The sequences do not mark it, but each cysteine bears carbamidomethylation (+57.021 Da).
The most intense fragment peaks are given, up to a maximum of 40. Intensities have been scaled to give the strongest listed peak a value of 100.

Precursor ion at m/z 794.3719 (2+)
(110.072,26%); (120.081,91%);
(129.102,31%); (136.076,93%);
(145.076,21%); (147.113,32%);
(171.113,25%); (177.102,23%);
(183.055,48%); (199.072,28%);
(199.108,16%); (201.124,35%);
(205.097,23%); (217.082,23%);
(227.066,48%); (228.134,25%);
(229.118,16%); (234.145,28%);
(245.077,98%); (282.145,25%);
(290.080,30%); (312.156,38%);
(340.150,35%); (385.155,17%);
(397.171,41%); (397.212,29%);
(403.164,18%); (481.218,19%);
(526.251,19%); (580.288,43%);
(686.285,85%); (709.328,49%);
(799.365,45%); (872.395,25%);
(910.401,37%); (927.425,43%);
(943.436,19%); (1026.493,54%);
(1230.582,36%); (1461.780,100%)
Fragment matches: 245.08 b2; 136.08 imm Y; 120.08 imm F; 686.29 y5; 1026.49 y8; 227.07 b2-H2O; 799.37 y6; 927.43 y7; 397.17 b4-H2O; 910.40 y7-NH3; 1230.58 y10; 201.12 internal-DI-CO; 340.15 b3-H2O; 147.11 y1; 129.10 y1-H2O; 290.08 internal-CE; 397.21 y3; 234.15 y2; 171.11 internal-IG; 228.13 internal-VQ; 217.08 a2; 205.10 internal-GF; 177.10 internal-GF-CO; 526.25 y4; 403.16 internal-ICE; 385.16 internal-ICE-H2O; 229.12 internal-DI
First choice: EDIGFVQICEYSK
Match probability: 99%
Mods: only the fixed ones | Calculated mass: 1586.7287 Da | Precursor mass error: +0.4 ppm | Share of listed intensity explained: 70% | Backbone bonds with an ion: 10 of 12 | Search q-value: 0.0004

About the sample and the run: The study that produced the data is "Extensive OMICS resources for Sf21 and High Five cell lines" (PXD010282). Species listed for the study: Spodoptera frugiperda and Trichoplusia ni. The digest was prepared with trypsin. The peak lists were processed by MaxQuant, which moves fragments of known charge to their 1+ m/z.